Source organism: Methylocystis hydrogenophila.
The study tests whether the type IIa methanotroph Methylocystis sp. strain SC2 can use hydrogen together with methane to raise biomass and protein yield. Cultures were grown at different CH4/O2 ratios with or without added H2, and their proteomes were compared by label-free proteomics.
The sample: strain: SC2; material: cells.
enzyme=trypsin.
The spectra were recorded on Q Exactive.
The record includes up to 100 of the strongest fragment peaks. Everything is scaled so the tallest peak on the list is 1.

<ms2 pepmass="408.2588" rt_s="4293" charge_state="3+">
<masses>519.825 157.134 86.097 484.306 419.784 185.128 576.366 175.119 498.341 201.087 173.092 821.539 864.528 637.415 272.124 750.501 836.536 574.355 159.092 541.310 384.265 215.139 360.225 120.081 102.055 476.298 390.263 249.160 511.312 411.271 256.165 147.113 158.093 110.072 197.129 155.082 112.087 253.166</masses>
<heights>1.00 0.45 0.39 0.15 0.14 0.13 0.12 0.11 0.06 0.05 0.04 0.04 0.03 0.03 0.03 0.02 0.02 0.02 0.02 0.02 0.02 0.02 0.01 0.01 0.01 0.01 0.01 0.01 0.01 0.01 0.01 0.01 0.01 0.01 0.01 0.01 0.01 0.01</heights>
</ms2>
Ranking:
1. ALAEALRPLLR - 99%
Mods: none
Bonds covered: 7 of 10
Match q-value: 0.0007
Source protein: Lipid-A-disaccharide synthase (lpxB, A0ABX6EFI0)
Residues: 327-337
Order not fixed by the main ion series: L6-R7, P8-L10
Labelled peaks: y1 175.119, y4 498.341, y6++ 384.265, y7++ 419.784, y8++ 484.306, y9++ 519.825, y10++ 576.366, b2 185.128, b3 256.165, y1-NH3 158.093, y5-NH3 637.415, y6-NH3 750.501, y7-NH3 821.539, y7-NH3++ 411.271, y9-NH3++ 511.312, a2 157.134, internal-AE-CO 173.092, internal-AE 201.087, internal-AEA 272.124, L/I immonium 86.097, E immonium 102.055, R-NH3 immonium 112.087